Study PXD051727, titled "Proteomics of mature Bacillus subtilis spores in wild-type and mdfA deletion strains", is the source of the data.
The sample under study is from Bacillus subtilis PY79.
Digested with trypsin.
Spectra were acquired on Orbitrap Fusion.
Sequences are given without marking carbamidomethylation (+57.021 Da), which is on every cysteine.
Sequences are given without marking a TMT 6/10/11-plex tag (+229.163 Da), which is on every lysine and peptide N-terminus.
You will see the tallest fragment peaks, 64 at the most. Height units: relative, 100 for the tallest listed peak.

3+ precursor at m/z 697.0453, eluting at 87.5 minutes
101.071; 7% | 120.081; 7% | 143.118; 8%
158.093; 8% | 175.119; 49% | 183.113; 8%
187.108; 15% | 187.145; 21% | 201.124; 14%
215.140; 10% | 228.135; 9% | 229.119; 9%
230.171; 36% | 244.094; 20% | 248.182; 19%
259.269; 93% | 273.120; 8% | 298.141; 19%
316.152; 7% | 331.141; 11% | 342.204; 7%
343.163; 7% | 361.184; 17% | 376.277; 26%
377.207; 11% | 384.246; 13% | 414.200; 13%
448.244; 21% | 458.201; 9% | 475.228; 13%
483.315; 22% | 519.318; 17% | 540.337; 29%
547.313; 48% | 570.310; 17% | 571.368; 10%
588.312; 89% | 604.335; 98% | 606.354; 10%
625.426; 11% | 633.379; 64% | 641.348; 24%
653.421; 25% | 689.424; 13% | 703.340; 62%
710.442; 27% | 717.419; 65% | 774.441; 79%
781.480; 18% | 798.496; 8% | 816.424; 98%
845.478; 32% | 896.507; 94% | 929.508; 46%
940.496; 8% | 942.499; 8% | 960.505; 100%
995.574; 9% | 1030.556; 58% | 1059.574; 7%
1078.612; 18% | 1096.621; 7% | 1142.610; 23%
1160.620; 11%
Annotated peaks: 175.119 -> y1 +R, 361.184 -> y3 +AD, 475.228 -> y4 +N, 588.312 -> y5 +L, 703.340 -> y6 +D, 816.424 -> y7 +I, 929.508 -> y8 +I, 1030.556 -> y9 +T, 377.207 -> b1 +M[Oxidation], 448.244 -> b2 +A, 547.313 -> b3 +V, 604.335 -> b4 +G, 717.419 -> b5 +L, 774.441 -> b6 +G, 845.478 -> b7 +A, 960.505 -> b8 +D, 1059.574 -> b9 +V, 1160.620 -> b10 +T, 158.093 -> y1-17, 273.120 -> y2-17, 458.201 -> y4-17, 384.246 -> b2-64, 483.315 -> b3-64, 540.337 -> b4-64, 653.421 -> b5-64, 710.442 -> b6-64, 781.480 -> b7-64, 896.507 -> b8-64, 942.499 -> b8-18, 995.574 -> b9-64, 1096.621 -> b10-64, 1142.610 -> b10-18, 519.318 -> a3, 689.424 -> a5, 183.113 -> internal VT-18, 187.145 -> internal TI-28, 201.124 -> internal VT, 215.140 -> internal TI, 228.135 -> internal LN, 229.119 -> internal ID, 244.094 -> internal GAD, 298.141 -> internal DVT-18, 316.152 -> internal DVT, 342.204 -> internal IID, 343.163 -> internal DLN, 414.200 -> internal DLNA, 230.171 -> tag ion
Top hit: M[Oxidation]AVGLGADVTIIDLNADR
Confidence in the match: near certain
Could also be: none
Modified residues: oxidation on M1; Matched intensity: 80%; Bonds covered: 16 of 17; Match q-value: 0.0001; Precursor neutral mass: 2088.114 Da; Residues the ladder does not order: A16-D17